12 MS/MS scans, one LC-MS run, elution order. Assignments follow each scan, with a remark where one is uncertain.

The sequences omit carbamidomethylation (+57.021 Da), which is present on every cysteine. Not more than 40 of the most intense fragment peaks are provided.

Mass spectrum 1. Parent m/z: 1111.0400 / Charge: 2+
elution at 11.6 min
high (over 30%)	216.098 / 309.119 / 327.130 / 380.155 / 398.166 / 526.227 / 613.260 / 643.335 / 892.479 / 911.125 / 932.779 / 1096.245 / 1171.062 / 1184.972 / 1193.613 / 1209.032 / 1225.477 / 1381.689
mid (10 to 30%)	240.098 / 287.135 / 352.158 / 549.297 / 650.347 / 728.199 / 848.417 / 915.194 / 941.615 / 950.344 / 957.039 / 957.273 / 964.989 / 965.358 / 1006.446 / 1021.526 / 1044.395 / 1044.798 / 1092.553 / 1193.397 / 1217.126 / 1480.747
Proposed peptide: [Gln->pyro-Glu]-QQSAQSQVSTTAENKTTTTAR
Confidence: firm, 99%
Theoretical neutral mass: 2220.0618 Da
Observed mass: 2220.065 Da
Explained peaks: int(QS) at 216.098, b2 at 240.098, int(QSA) at 287.135, b3-H2O at 309.119, b3 at 327.130, b4-H2O at 380.155, b4 at 398.166, b5 at 526.227, y5 at 549.297, b6 at 613.260, y6 at 650.347, y16(2+) at 848.417, y8 at 892.479, y9 at 1021.526, y10 at 1092.553, y11 at 1193.613, y13 at 1381.689, y14 at 1480.747

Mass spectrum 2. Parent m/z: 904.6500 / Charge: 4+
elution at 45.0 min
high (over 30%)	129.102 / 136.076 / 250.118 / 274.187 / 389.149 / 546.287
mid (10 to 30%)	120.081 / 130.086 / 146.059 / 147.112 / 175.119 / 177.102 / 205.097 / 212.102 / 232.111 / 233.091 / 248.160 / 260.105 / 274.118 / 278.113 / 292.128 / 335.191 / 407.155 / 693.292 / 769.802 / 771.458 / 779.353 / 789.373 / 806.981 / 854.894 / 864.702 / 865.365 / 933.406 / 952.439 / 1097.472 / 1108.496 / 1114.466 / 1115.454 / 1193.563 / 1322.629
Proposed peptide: NYEYCRLDGQTPHDERQDSIN[Deamidated]AYNEPNSTK
Confidence: tentative, 40%
Close rivals: NYEYCRLDGQTPHDERQ[Deamidated]DSINAYNEPNSTK, speculative, 35%; NYEYCRLDGQTPHDERQDSINAYNEPNSTK isolated at M+1, speculative, 5%
Observed mass: 3614.571 Da
Explained peaks (top candidate): y1-H2O at 129.102, y1-NH3 at 130.086, Imm-Y at 136.076, y1 at 147.112, int(PN) at 212.102, y2 at 248.160, a2 at 250.118, b2-H2O at 260.105, b2 at 278.113, y3 at 335.191, b3-H2O at 389.149, b3 at 407.155, y5 at 546.287, y7 at 789.373, y8 at 952.439, y19(2+) at 1108.496, b8 at 1114.466

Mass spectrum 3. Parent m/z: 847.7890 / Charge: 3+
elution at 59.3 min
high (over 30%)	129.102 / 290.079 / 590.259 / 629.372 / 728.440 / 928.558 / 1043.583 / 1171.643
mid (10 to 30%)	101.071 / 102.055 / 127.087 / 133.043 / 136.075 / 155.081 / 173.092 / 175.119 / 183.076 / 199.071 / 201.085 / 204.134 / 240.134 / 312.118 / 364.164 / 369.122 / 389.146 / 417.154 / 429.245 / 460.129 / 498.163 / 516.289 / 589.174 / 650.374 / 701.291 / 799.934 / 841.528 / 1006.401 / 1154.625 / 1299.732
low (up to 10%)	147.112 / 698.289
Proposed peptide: EAEEKEKEGIVKQDSLVINLNR
Confidence: good, 90%
Theoretical neutral mass: 2540.3446 Da
Observed mass: 2540.345 Da
Explained peaks: Imm-Q at 101.071, a1 at 102.055, a2 at 173.092, y1 at 175.119, b2-H2O at 183.076, b2 at 201.085, b3-H2O at 312.118, y4 at 516.289, y5 at 629.372, y11(2+) at 650.374, y6 at 728.440, y7 at 841.528, y8 at 928.558, y9 at 1043.583, y10-NH3 at 1154.625, y10 at 1171.643, y11 at 1299.732

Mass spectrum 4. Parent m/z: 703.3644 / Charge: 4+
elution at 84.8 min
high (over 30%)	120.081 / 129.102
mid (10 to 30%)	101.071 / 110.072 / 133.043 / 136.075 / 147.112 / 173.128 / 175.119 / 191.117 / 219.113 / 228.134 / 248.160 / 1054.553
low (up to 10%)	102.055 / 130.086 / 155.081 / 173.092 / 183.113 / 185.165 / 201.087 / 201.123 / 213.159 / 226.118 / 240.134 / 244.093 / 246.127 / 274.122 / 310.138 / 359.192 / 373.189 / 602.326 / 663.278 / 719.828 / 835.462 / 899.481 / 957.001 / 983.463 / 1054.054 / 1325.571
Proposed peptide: FADQKNPPN[Deamidated]QSSNERPPSLLVIETK
Confidence: fair, 70%
Close rivals: FADQKNPPNQ[Deamidated]SSNERPPSLLVIETK, speculative, 15%
The doubt is over which residue is modified.
Observed mass: 2809.428 Da
Explained peaks (top candidate): Imm-Q at 101.071, Imm-E at 102.055, Imm-F at 120.081, y1-H2O at 129.102, y1-NH3 at 130.086, y1 at 147.112, int(SL-CO) at 173.128, int(SL-H2O) at 183.113, int(LV-CO) at 185.165, a2 at 191.117, int(SL) at 201.123, int(LV) at 213.159, b2 at 219.113, int(DQ) at 244.093, y2 at 248.160, int(PPN[Deamidated]) at 310.138, y3-H2O at 359.192, y15(2+) at 835.462, y16(2+) at 899.481, y17(2+) at 957.001, y19(2+) at 1054.054, y19(2+) 13C at 1054.553

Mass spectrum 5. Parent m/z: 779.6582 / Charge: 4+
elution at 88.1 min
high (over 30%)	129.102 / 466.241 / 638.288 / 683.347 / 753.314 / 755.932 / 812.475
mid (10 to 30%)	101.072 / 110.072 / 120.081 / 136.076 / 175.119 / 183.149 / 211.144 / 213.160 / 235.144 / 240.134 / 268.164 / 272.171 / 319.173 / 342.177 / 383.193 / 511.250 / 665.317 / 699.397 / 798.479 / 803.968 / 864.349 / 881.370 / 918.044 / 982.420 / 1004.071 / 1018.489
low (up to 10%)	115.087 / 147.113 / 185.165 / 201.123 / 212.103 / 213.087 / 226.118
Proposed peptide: KKEKEVVVRADDLLPLGDQTQDGDFGSR
Confidence: good, 90%
Theoretical neutral mass: 3114.5946 Da
Observed mass: 3114.604 Da
Explained peaks: Imm-Q at 101.072, Imm-F at 120.081, b2(2+) at 129.102, y1 at 175.119, int(LP-CO) at 183.149, int(LP) at 211.144, int(PLG) at 268.164, y3 at 319.173, int(PLGD) at 383.193, y4 at 466.241, int(PLGDQ) at 511.250, y6 at 638.288, y25(4+) at 683.347, b12(2+) at 699.397, y7 at 753.314, b13(2+) at 755.932, b14-NH3(2+) at 803.968, b14(2+) at 812.475, y8-NH3 at 864.349, y8 at 881.370, y9 at 982.420

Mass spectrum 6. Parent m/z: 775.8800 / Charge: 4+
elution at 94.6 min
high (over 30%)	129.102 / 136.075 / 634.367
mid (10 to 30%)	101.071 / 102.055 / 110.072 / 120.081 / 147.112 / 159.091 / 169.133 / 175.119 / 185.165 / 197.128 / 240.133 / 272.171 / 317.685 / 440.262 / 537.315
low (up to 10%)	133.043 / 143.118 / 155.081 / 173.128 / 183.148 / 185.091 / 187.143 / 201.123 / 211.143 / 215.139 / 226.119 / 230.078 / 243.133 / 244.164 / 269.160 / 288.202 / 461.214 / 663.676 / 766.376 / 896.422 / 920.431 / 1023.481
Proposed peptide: KAWNNQVCCKDLWYLETEKPPPPAR
Confidence: tentative, 60%
Observed mass: 3099.491 Da
Explained peaks: Imm-Q at 101.071, Imm-E at 102.055, Imm-C(cam) at 133.043, Imm-Y at 136.075, Imm-W at 159.091, y1 at 175.119, y5(2+) at 269.160, y6(2+) at 317.685, y4 at 440.262, y5 at 537.315, y6 at 634.367

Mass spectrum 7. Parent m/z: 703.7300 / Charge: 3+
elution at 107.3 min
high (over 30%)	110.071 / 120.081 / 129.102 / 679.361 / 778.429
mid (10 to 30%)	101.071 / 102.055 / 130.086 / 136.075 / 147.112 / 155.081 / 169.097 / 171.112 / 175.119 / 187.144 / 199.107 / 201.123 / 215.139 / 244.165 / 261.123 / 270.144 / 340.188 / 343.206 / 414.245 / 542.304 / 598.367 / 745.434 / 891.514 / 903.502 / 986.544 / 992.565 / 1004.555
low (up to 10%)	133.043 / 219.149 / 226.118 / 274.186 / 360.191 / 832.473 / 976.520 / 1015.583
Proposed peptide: RQTLVFSATLTLVHQAPAR
Confidence: good, 90%
Theoretical neutral mass: 2108.1855 Da
Observed mass: 2108.168 Da
Explained peaks: Imm-Q at 101.071, Imm-H at 110.071, Imm-F at 120.081, int(AP) at 169.097, y1 at 175.119, int(TL-CO) at 187.144, int(TL) at 215.139, y6(2+) at 340.188, y3 at 343.206, y4 at 414.245, y5 at 542.304, b5 at 598.367, y6 at 679.361, b6 at 745.434, y7 at 778.429, b7 at 832.473, y8 at 891.514, b8 at 903.502, b9-H2O at 986.544, y9 at 992.565, b9 at 1004.555

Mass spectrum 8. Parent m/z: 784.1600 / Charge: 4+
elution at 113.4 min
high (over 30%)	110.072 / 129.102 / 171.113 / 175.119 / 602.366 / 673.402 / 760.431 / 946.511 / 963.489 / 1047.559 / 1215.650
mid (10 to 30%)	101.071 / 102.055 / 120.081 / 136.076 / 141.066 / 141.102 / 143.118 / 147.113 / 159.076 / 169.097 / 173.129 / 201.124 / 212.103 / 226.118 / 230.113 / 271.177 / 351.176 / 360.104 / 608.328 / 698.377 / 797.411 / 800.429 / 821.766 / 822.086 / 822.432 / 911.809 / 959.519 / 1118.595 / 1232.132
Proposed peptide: IGTQGNVNFGGRPQLPGSHPATWSAGGIISR isolated at M+1
Confidence: good, 90%
Theoretical neutral mass: 3131.6013 Da
Observed mass: 3132.611 Da (M+1 peak)
Explained peaks: Imm-Q at 101.071, Imm-H at 110.072, Imm-F at 120.081, int(GT-H2O) at 141.066, int(PA-CO) at 141.102, a2 at 143.118, int(GT) at 159.076, int(PA) at 169.097, b2 at 171.113, int(IS-CO) at 173.129, y1 at 175.119, int(IS) at 201.124, int(TQ-H2O) at 212.103, int(PQ) at 226.118, int(TQ) at 230.113, y6 at 602.366, y12(2+) at 608.328, y7 at 673.402, y8 at 760.431, y16(2+) at 797.411, y24(3+) at 821.766, y27(3+) at 911.809, y9 at 946.511, y10 at 1047.559, y11 at 1118.595, y12 at 1215.650, y24(2+) at 1232.132

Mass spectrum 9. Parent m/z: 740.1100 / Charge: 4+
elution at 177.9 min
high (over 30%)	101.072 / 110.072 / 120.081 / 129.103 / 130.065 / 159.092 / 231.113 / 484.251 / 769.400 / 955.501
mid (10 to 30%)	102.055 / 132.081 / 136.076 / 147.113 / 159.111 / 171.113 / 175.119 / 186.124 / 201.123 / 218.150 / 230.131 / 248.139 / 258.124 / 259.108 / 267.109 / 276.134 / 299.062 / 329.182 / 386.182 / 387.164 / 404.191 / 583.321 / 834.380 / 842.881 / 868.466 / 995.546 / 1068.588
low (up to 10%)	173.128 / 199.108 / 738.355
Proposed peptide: QFQPTQDNVEREETWLSVWVHEAK isolated at M+1
Confidence: tentative, 50%
Close rivals: QFQPTQDN[Deamidated]VEREETWLSVWVHEAK, speculative, 20%; QFQPTQ[Deamidated]DNVEREETWLSVWVHEAK, speculative, 15%
Observed mass: 2956.411 Da (M+1 peak)
Explained peaks (top candidate): a1 at 101.072, Imm-E at 102.055, Imm-H at 110.072, Imm-F at 120.081, y1-H2O at 129.103, y1 at 147.113, Imm-W at 159.092, int(PT-CO) at 171.113, int(PT) at 199.108, y2-NH3 at 201.123, y2 at 218.150, a2 at 248.139, b2-H2O at 258.124, b2-NH3 at 259.108, int(HE) at 267.109, b2 at 276.134, y3-H2O at 329.182, b3-H2O at 386.182, b3-NH3 at 387.164, b3 at 404.191, y4 at 484.251, y5 at 583.321, y6 at 769.400, b14-H2O(2+) at 842.881, y7 at 868.466, y8 at 955.501, y9 at 1068.588

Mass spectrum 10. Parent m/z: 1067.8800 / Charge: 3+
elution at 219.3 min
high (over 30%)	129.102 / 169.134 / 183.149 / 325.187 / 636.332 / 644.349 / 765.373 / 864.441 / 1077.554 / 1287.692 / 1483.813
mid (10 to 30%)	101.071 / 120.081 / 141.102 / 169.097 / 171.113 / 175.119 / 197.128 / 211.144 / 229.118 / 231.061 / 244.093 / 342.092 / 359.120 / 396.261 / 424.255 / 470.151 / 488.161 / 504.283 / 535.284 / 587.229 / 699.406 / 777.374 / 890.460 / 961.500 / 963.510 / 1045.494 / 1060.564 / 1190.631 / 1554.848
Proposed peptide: DFKLSDALAVEDDQVAPVPLNVVETSSSVR isolated at M+1
Confidence: fair, 65%
Close rivals: DFKLSDALAVEDDQ[Deamidated]VAPVPLNVVETSSSVR, speculative, 25%
The extra dalton could be deamidation or an isotope peak.
Observed mass: 3200.618 Da (M+1 peak)
Explained peaks (top candidate): Imm-Q at 101.071, Imm-F at 120.081, int(AP-CO) at 141.102, int(AP) at 169.097, int(PV-CO) at 169.134, int(AV) at 171.113, y1 at 175.119, int(PL-CO) at 183.149, int(PV) at 197.128, int(PL) at 211.144, int(VE) at 229.118, int(DD) at 231.061, int(DQ) at 244.093, int(PLN) at 325.187, int(DDQ) at 359.120, int(VPLN) at 424.255, int(EDDQ) at 488.161, b4 at 504.283, y5 at 535.284, y6 at 636.332, y12(2+) at 644.349, y7 at 765.373, b7 at 777.374, y8 at 864.441, b8 at 890.460, b9 at 961.500, y9 at 963.510, b10 at 1060.564, y10 at 1077.554, y11 at 1190.631, y12 at 1287.692, y14 at 1483.813, y15 at 1554.848

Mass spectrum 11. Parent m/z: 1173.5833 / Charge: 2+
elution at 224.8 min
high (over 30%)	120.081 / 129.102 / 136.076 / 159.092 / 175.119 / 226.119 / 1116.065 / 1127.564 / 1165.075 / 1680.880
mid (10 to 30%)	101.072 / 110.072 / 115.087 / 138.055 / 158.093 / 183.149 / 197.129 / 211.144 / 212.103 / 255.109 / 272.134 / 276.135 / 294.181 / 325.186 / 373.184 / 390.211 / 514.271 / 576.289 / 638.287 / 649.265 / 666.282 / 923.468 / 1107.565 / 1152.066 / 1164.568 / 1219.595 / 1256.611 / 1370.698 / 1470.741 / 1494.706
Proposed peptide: DRSSGYPLTIEGFAYLWSGAR
Confidence: firm, 99%
Theoretical neutral mass: 2345.1440 Da
Observed mass: 2345.152 Da
Explained peaks: Imm-F at 120.081, Imm-Y at 136.076, y1-NH3 at 158.093, Imm-W at 159.092, y1 at 175.119, int(PL-CO) at 183.149, int(PL) at 211.144, b2-NH3 at 255.109, b2 at 272.134, int(GFA) at 276.135, y4-NH3 at 373.184, y4 at 390.211, y5 at 576.289, a6 at 638.287, b6-NH3 at 649.265, b6 at 666.282, y8 at 923.468, y20-NH3(2+) at 1107.565, y20(2+) at 1116.065, y10 at 1127.564, precursor-H2O(2+) at 1164.568, precursor-NH3(2+) at 1165.075, b11 at 1219.595, y11 at 1256.611, y13 at 1470.741, b14 at 1494.706, y15 at 1680.880

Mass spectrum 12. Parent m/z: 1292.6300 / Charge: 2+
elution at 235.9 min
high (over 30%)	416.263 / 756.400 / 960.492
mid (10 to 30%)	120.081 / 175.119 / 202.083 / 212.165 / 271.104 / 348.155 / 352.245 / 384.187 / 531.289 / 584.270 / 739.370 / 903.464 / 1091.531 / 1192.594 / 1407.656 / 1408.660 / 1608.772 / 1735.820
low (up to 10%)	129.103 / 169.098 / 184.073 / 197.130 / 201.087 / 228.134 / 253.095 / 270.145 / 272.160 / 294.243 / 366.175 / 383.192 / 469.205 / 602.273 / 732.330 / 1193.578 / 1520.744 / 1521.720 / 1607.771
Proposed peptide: NSSLAEFVQSLSQTMGFPQDQIR isolated at M+1
Confidence: good, 90%
Theoretical neutral mass: 2582.2435 Da
Observed mass: 2583.245 Da (M+1 peak)
Explained peaks: Imm-F at 120.081, y1 at 175.119, b2-H2O at 184.073, int(AE) at 201.087, b2 at 202.083, int(VQ) at 228.134, b3-H2O at 271.104, int(SLA) at 272.160, int(AEF) at 348.155, b4-H2O at 384.187, y3 at 416.263, int(PQDQ) at 469.205, y4 at 531.289, b6-H2O at 584.270, b6 at 602.273, b7-NH3 at 732.330, y6-NH3 at 739.370, y6 at 756.400, y7 at 903.464, y8 at 960.492, y9 at 1091.531, y10 at 1192.594, y12 at 1407.656, y12 13C at 1408.660, y13 at 1520.744, y14 at 1607.771, y14 13C at 1608.772, y15 at 1735.820

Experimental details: This sample is of Homo sapiens origin. The study maps proteome changes in primary human peripheral blood mononuclear cells after inflammatory stimulation and after treatment of activated cells with the glucocorticoid dexamethasone. This dataset holds the nuclear protein fraction of stimulated, dexamethasone-treated cells from three donors, each split into four fractions and measured twice. Primary PBMCs stimulated and dexamethasone-treated; nuclear proteins extracted and fractionated into four fractions; shotgun LC-MS/MS on a Q Exactive. Experimental condition: material: peripheral blood mononuclear cells; treatment: inflammatory stimulation plus dexamethasone; extract: nuclear proteins; method: Q Exactive LC-MS/MS. Proteins were cut into peptides with trypsin. Fragmentation was carried out by HCD.